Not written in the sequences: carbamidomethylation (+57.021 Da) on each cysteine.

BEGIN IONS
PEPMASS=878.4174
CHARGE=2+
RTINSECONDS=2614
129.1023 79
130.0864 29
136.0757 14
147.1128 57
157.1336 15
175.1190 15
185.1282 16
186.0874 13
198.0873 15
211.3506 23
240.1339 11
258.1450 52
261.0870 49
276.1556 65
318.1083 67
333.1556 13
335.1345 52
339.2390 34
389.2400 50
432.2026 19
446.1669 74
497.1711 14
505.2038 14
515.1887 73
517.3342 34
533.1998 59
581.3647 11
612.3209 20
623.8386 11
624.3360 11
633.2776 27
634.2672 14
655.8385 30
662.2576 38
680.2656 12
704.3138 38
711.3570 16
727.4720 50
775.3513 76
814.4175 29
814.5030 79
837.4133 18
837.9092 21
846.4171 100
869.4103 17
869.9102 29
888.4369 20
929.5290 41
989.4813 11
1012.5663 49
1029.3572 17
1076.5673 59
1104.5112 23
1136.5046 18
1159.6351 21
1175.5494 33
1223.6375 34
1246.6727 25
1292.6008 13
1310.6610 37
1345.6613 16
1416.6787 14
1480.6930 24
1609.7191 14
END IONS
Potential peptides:
* YN[Ammonia-loss]GQSFM[Oxidation]DSPLKIEK - 0.65
* YNGQ[Ammonia-loss]SFM[Oxidation]DSPLKIEK - 0.05
Localization is not certain.
Labelled peaks (best match): [(129.10, "y1-H2O"), (130.09, "y1-NH3"), (136.08, "imm(Y)"), (147.11, "y1"), (186.09, "internal GQ"), (258.15, "y2-H2O"), (261.09, "b2"), (276.16, "y2"), (318.11, "b3"), (339.24, "internal PLK"), (389.24, "y3"), (446.17, "b4"), (497.17, "internal SFM[Oxidation]D"), (505.20, "a5"), (515.19, "b5-H2O"), (517.33, "y4"), (533.20, "b5"), (581.36, "internal PLKIE"), (612.32, "y10 2+"), (623.84, "y11-CH4SO 2+"), (624.34, "y11-CH4SO 2+ isotope"), (655.84, "y11 2+"), (662.26, "b6-H2O"), (680.27, "b6"), (711.36, "y12-NH3 2+"), (727.47, "y6"), (814.50, "y7"), (846.42, "prec-CH4SO 2+"), (869.41, "prec-H2O 2+"), (869.91, "prec-NH3 2+"), (929.53, "y8"), (1012.57, "y9-CH4SO"), (1029.36, "b9"), (1076.57, "y9"), (1159.64, "y10-CH4SO"), (1223.64, "y10"), (1246.67, "y11-CH4SO"), (1310.66, "y11"), (1416.68, "b13-CH4SO"), (1609.72, "b14")]

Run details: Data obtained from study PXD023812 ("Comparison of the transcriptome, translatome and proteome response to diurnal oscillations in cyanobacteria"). Species: Synechocystis sp. PCC 6803 substr. GT-I. Sample details: strain: PCC 6803 substrain GT-I; material: cells; medium: BG-11; setting: turbidostat photobioreactor, artificial day-night light regime, 7% CO2. The protein sample was treated with trypsin for digestion. Recorded with HCD fragmentation (instrument: Q Exactive HF).